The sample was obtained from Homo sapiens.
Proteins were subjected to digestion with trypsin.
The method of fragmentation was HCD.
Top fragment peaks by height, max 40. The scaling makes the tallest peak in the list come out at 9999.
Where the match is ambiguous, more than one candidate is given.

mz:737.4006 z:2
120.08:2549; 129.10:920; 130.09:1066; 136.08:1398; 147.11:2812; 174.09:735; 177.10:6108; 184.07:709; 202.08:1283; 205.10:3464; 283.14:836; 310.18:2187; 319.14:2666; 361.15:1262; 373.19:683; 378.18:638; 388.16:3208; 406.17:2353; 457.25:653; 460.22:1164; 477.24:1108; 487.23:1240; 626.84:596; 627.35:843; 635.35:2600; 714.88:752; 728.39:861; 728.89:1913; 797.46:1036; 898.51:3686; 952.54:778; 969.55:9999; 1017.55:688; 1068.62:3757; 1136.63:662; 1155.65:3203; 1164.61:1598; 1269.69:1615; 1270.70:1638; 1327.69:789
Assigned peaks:
147.11	y1
310.18	y2
457.25	y3
797.46	y6
898.51	y7
969.55	y8
1068.62	y9
1155.65	y10
1269.69	y11
635.35	y11++
205.10	b2
319.14	b3
406.17	b4
1017.55	b10
1164.61	b11
129.10	y1-H2O
130.09	y1-NH3
626.84	y11-NH3++
388.16	b4-H2O
487.23	b5-H2O
177.10	a2
728.39	p-H2O++
728.89	p-NH3++
174.09	NS-CO internal
184.07	NS-H2O internal
202.08	NS internal
120.08	Imm-F
136.08	Imm-Y
627.35	y11-NH3++ isotope
1270.70	y11 isotope
Top candidate: GFNSVATARIFYK
Conf.: secure, 99%
Chemical formula: C69H104N18O18
Error: +6.1 ppm
Protein match: Epoxide hydrolase 1 (EPHX1, P07099)
Protein's organism: Homo sapiens
Neutral mass: 1472.787 Da
Order not shown by the fragments: G1-F2, A8-I10